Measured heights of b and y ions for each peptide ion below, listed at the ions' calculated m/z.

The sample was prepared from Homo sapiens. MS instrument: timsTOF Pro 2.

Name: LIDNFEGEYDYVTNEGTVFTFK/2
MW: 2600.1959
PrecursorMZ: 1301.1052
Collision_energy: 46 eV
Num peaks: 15
395.229 47 y3
542.297 34 y4
603.314 45 b5
641.366 100 y5
732.356 55 b6
742.413 23 y6
799.435 25 y7
928.477 30 y8
1042.520 39 y9
1081.484 18 b9
1143.568 19 y10
1242.636 6 y11
1458.642 14 b12
1559.690 7 b13
1683.790 27 y14

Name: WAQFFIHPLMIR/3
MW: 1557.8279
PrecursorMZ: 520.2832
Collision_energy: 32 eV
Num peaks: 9
288.203 100 y2
419.243 26 y3
532.328 75 y4
629.380 72 y5
680.319 71 b5
766.439 57 y6
879.523 54 y7
1026.592 31 y8
1173.660 11 y9

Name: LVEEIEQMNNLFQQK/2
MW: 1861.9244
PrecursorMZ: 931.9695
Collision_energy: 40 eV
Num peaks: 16
275.171 55 y2
403.230 25 y3
471.245 52 b4
550.298 47 y4
584.329 80 b5
663.382 40 y5
713.372 68 b6
777.425 27 y6
841.430 57 b7
891.468 100 y7
972.471 85 b8
1022.509 47 y8
1150.567 47 y9
1200.557 10 b10
1279.610 46 y10
1460.709 30 b12

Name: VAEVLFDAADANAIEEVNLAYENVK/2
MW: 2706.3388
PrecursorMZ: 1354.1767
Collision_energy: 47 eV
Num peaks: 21
246.181 86 y2
360.224 65 y3
399.224 23 b4
489.267 36 y4
512.308 100 b5
652.330 77 y5
659.376 61 b6
723.367 62 y6
774.403 9 b7
836.451 31 y7
845.440 22 b8
916.477 56 b9
950.494 79 y8
1031.504 8 b10
1102.542 59 b11
1178.605 50 y10
1216.584 20 b12
1307.648 37 y11
1400.706 22 b14
1420.732 10 y12
1491.769 22 y13

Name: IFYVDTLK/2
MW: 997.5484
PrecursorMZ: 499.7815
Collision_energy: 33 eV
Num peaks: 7
260.197 75 y2
361.245 56 y3
476.271 54 y4
575.340 74 y5
738.403 100 y6
739.366 42 b6
885.472 39 y7

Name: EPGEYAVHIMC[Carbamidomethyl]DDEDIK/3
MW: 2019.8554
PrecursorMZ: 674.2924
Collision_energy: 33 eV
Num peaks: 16
260.197 81 y2
504.266 53 y4
619.293 68 y5
638.271 56 y10++
687.805 78 y11++
723.324 100 y12++
734.320 90 y6
804.855 66 y13++
883.394 25 b8
894.351 54 y7
946.414 98 y16++
996.479 48 b9
1025.391 43 y8
1127.519 68 b10
1138.475 60 y9
1275.534 60 y10

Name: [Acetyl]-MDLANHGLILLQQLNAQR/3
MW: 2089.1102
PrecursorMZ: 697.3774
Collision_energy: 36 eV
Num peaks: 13
303.178 99 y2
374.215 42 y3
473.206 86 b4
488.258 100 y4
601.342 76 y5
724.308 84 b6
729.400 99 y6
781.330 69 b7
857.459 76 y7
894.414 76 b8
970.543 82 y8
1007.498 93 b9
1120.582 47 b10

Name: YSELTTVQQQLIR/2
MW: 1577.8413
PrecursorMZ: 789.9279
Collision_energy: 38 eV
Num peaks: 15
251.103 42 b2
380.145 74 b3
401.287 100 y3
493.229 48 b4
529.346 58 y4
594.277 26 b5
657.404 39 y5
695.325 79 b6
785.463 72 y6
884.531 66 y7
985.579 49 y8
1086.627 82 y9
1199.711 30 y10
1328.753 38 y11
1415.785 64 y12

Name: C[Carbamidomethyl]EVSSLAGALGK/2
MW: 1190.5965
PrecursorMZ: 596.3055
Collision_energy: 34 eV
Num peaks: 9
290.081 67 b2
317.218 45 y3
445.277 75 y5
516.314 78 y6
629.398 21 y7
716.430 100 y8
803.462 84 y9
902.531 20 y10
1031.573 43 y11